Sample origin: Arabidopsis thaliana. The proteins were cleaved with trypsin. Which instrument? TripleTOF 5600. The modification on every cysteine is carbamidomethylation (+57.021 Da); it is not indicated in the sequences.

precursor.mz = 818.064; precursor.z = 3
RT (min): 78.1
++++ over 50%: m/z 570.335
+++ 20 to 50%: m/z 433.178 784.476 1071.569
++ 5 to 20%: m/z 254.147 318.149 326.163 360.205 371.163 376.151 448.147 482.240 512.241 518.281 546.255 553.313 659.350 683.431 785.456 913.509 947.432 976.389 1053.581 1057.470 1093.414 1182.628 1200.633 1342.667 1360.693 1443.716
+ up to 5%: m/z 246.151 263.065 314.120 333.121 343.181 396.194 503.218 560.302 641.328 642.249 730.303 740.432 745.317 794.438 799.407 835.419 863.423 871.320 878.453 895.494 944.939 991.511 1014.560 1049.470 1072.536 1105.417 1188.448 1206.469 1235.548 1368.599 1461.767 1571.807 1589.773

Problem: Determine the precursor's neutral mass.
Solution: From (m/z − 1.00728) × 3 we get 2451.170 Da.

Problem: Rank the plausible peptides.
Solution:
1. AVM(ox)DLLGM(ox)QTCEGTETIPLNAR (0.99)

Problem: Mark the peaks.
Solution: 360.205 [y3+]; 570.335 [y5+]; 683.431 [y6+]; 784.476 [y7+]; 913.509 [y8+]; 1014.560 [y9+]; 1071.569 [y10+]; 1200.633 [y11+]; 1589.773 [y14+]; 318.149 [b3+]; 433.178 [b4+]; 546.255 [b5+]; 659.350 [b6+]; 863.423 [b8+]; 343.181 [y3-NH3+]; 553.313 [y5-NH3+]; 895.494 [y8-H2O+]; 1053.581 [y10-H2O+]; 1182.628 [y11-H2O+]; 1342.667 [y12-H2O+]; 1443.716 [y13-H2O+]; 944.939 [y17-H2O++]; 641.328 [b6-H2O+]; 799.407 [b8-CH4SO+]

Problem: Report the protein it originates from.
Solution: Coatomer subunit gamma (At4g34450, Q0WW26), residues 811 to 832.

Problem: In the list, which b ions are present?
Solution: b3, b4, b5, b6 and b8.